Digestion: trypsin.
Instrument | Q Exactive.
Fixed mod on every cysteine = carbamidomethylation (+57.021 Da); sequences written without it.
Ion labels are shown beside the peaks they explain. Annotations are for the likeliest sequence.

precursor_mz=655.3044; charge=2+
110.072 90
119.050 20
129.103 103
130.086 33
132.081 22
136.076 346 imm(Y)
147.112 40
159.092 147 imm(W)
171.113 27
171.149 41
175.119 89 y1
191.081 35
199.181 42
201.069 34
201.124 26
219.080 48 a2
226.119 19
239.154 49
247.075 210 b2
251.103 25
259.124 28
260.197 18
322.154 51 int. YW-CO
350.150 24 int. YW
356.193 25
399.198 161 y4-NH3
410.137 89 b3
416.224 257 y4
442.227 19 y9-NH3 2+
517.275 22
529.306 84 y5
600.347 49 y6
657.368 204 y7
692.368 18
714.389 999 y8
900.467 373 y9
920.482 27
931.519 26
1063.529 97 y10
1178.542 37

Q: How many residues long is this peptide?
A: It contains 12 residues.

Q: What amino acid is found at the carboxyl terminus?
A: Residue: arginine (R).

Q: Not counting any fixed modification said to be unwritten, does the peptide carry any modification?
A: No, none to report.

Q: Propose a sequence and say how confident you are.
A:
  MDYWGGALPGSR [99%]

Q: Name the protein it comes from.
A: Neurexin-4 isoform X1 (LOC551807, A0A7M7MMK6), residues 691 to 702.

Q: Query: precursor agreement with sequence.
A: Calc. m/z 655.3033, error +1.6 ppm.

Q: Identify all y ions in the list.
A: y1, y4, y5, y6, y7, y8, y9 and y10.

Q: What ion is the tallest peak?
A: The signal at m/z 714.389 is annotated y8: the last 8 residues (GGALPGSR), charge 1+.